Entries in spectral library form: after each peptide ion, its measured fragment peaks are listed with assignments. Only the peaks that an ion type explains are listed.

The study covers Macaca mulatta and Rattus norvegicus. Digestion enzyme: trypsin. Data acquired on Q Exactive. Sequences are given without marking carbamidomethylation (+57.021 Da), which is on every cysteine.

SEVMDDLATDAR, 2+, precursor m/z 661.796
102.06	15	Imm-E
104.05	4	Imm-M
157.13	12	internal LA-CO
175.12	23	y1
185.13	8	internal LA
187.07	3	internal DA
189.09	26	a2
217.08	100	b2
246.16	44	y2
300.15	4	internal DLA
316.15	26	b3
462.23	9	y4
533.27	27	y5
646.35	28	y6
761.38	24	y7
876.40	53	y8
989.44	3	y9-H2O
1007.44	60	y9
1106.52	21	y10
Confidence: 99%

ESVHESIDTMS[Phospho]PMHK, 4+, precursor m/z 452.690
129.10	27	y1-H2O
130.09	16	y1-NH3
147.11	24	y1
173.13	10	internal SI-CO
189.09	34	a2
199.07	16	b2-H2O
201.12	27	internal SI
217.08	19	b2
229.12	8	internal ID
237.13	11	internal VH
266.16	17	y2-H2O
267.11	12	internal HE
284.17	28	y2
291.15	21	y5-H3PO4²⁺
356.67	19	y6-H3PO4²⁺
398.19	7	y3-NH3
415.21	11	y3
435.20	53	b4-H2O
464.70	20	y8-H3PO4²⁺
512.26	30	y4
564.24	57	b5-H2O
581.29	25	y5-H3PO4
651.27	100	b6-H2O
679.26	8	y5
712.33	53	y6-H3PO4
928.40	10	y8-H3PO4
Confidence: 99%

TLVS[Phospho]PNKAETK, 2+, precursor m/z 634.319
102.06	53	Imm-E
129.10	97	y1-H2O
130.09	24	y1-NH3
147.11	39	y1
187.14	100	a2
200.14	10	internal KA
201.09	6	internal AE
215.14	63	b2
230.15	5	y2-H2O
248.16	49	y2
428.73	10	y8-H3PO4²⁺
448.24	11	y4
478.26	44	y9-H3PO4²⁺
534.80	11	y10-H3PO4²⁺
576.33	12	y5
585.33	69	parent-H3PO4²⁺
787.42	27	y7
856.45	13	y8-H3PO4
922.49	18	b9-H3PO4
954.43	10	y8
955.52	35	y9-H3PO4
1020.47	6	b9
Confidence: 99%

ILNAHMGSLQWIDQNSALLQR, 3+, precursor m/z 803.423
175.12	22	y1
199.18	11	a2
227.17	9	b2
244.09	9	internal DQ
303.18	17	y2
416.26	21	y3
529.35	22	y4
549.31	10	b5
600.38	19	y5
680.35	11	b6
687.41	35	y6
801.46	37	y7
824.41	13	b8
912.49	19	y8-NH3
919.47	11	b9-H2O
929.52	30	y8
937.49	17	b9
1026.52	8	y9-H2O
1027.51	17	y9-NH3
1044.54	100	y9
1065.55	70	b10
1091.54	11	y19²⁺
1157.63	29	y10
1251.63	23	b11
1343.72	14	y11
Confidence: 99%